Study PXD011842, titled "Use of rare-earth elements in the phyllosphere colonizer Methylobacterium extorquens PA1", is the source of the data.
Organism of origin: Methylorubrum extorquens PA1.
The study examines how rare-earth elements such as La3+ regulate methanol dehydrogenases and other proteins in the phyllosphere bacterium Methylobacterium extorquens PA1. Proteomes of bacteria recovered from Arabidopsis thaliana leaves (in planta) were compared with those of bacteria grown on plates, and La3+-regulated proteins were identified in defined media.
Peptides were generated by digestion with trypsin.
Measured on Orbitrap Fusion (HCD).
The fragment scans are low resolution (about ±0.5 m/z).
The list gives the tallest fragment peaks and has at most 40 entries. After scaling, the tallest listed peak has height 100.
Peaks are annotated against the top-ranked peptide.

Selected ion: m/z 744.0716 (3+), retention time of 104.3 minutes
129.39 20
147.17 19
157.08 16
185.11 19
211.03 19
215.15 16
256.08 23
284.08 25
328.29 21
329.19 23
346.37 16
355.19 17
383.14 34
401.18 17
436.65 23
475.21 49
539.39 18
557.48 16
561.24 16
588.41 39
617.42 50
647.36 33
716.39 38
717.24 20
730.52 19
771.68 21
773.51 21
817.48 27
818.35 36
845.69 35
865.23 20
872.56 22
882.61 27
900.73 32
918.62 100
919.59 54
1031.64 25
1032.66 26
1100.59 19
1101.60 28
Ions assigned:
m/z 147.17: y1
m/z 346.37: y3
m/z 475.21: y4
m/z 588.41: y5
m/z 716.39: y6
m/z 817.48: y7
m/z 918.62: y8
m/z 1031.64: y9
m/z 157.08: b2
m/z 256.08: b3
m/z 539.39: b6
m/z 872.56: b9
m/z 1100.59: b11
m/z 328.29: y3-18
m/z 329.19: y3-17
m/z 773.51: a8
m/z 717.24: y6 iso1
m/z 919.59: y8 iso1
Matches: {"VGVPADVYAIDVLTTQIEQAK": "99%"}
Modified residues: none | Elemental formula: C100H164N24O33 | Precursor error: +1.7 ppm | Intensity explained: 50% | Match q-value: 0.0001 | Observed mass: 2229.193 Da | Order not shown by the fragments: V1-G2, P4-D6, V7-A9, I10-D11, Q19-A20